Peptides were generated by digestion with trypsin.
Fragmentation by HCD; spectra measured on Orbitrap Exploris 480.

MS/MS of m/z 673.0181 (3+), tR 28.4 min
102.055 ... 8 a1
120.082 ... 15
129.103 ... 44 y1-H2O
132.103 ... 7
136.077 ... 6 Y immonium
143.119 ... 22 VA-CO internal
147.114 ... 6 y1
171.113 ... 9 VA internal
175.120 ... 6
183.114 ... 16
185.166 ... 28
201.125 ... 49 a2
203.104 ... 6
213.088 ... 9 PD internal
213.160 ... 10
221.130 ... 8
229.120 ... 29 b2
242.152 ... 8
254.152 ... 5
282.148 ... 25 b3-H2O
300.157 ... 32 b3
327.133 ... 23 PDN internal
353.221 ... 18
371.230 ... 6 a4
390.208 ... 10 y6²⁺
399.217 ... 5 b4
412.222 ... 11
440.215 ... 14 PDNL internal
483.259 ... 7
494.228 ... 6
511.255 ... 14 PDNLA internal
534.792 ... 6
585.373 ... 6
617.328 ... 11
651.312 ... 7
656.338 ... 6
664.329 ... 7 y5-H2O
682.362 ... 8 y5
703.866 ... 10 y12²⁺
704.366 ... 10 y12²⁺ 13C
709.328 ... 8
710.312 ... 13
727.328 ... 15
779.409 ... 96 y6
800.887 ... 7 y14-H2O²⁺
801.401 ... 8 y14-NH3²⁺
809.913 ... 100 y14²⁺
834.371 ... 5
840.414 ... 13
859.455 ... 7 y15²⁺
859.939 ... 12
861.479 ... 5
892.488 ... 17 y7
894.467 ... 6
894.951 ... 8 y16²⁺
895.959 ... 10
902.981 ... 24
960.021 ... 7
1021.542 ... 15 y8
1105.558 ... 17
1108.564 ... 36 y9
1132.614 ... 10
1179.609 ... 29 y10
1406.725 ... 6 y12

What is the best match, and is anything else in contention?
EVAVPDNLASEIPSYREK [secure, 99%]

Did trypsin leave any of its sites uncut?
n = 1; after R16.

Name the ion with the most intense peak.
Peak m/z 809.913 -> y14²⁺: the last 14 residues (PDNLASEIPSYREK), charge 2+.